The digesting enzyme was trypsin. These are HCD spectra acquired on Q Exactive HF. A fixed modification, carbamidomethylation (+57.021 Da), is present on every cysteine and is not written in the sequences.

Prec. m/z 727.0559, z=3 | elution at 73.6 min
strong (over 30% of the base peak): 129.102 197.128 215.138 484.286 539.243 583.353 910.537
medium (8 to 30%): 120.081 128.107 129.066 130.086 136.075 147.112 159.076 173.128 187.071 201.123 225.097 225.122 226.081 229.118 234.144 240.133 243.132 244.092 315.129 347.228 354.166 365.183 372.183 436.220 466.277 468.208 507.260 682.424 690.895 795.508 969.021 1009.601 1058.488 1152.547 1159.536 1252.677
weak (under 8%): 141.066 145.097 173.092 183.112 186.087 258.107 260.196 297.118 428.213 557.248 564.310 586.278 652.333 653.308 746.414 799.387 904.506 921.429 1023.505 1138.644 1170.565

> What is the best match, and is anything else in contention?
ELENALEKNEVDLVVHSLK
Confidence: firm

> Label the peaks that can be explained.
m/z 129.10: y1-H2O
m/z 130.09: y1-NH3
m/z 147.11: y1
m/z 173.13: internal SL-CO
m/z 183.11: internal SL-H2O
m/z 186.09: internal NA
m/z 201.12: internal SL
m/z 215.14: a2
m/z 225.10: internal HS
m/z 225.12: b2-H2O
m/z 226.08: internal EN-H2O
m/z 229.12: internal EV
m/z 243.13: b2
m/z 244.09: internal EN
m/z 260.20: y2
m/z 297.12: internal ENA-H2O
m/z 315.13: internal ENA
m/z 347.23: y3
m/z 354.17: b3-H2O
m/z 428.21: internal LENA
m/z 466.28: y4-H2O
m/z 468.21: b4-H2O
m/z 484.29: y4
m/z 539.24: b5-H2O
m/z 557.25: b5
m/z 583.35: y5
m/z 652.33: b6-H2O
m/z 653.31: b6-NH3
m/z 682.42: y6
m/z 690.90: y12++
m/z 746.41: y13-H2O++
m/z 795.51: y7
m/z 799.39: b7
m/z 904.51: y16++
m/z 910.54: y8
m/z 969.02: y17++
m/z 1009.60: y9
m/z 1023.51: b9-H2O
m/z 1138.64: y10
m/z 1152.55: b10-H2O
m/z 1170.57: b10
m/z 1252.68: y11

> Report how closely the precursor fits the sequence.
Expected m/z 727.0583; deviation -3.4 ppm.

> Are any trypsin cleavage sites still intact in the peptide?
1, on the C-terminal side of K8.

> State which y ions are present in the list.
y1, y2, y3, y4, y5, y6, y7, y8, y9, y10, y11, y12, y16 and y17.

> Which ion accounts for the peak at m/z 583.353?
For m/z 583.353, the assignment is y5: the last 5 residues (VHSLK), charge 1+.